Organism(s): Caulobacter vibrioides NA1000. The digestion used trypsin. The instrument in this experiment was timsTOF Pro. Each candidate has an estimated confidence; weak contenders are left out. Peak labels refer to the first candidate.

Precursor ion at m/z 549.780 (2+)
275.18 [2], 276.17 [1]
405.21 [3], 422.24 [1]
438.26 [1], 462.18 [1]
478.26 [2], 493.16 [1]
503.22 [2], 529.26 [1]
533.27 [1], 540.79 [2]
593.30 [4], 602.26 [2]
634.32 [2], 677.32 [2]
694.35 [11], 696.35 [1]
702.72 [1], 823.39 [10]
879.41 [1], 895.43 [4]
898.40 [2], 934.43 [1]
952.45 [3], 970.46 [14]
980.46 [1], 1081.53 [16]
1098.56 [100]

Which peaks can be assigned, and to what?
422.24 = y4+, 593.30 = y7+ +GGG, 694.35 = y8+ +T, 823.39 = y9+ +Q(deam), 970.46 = y10+ +F, 276.17 = b2+ +KF, 405.21 = b3+ +Q(deam), 677.32 = b7+, 895.43 = b9+ +FA, 952.45 = b10+ +G, 1098.56 = precursor+

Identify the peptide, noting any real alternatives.
KFQ(deam)TGGGFAGK (99%)

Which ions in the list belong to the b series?
b2, b3, b7, b9 and b10.

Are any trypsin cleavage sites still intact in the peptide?
1, C-terminal to K1.

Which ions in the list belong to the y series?
y4, y7, y8, y9 and y10.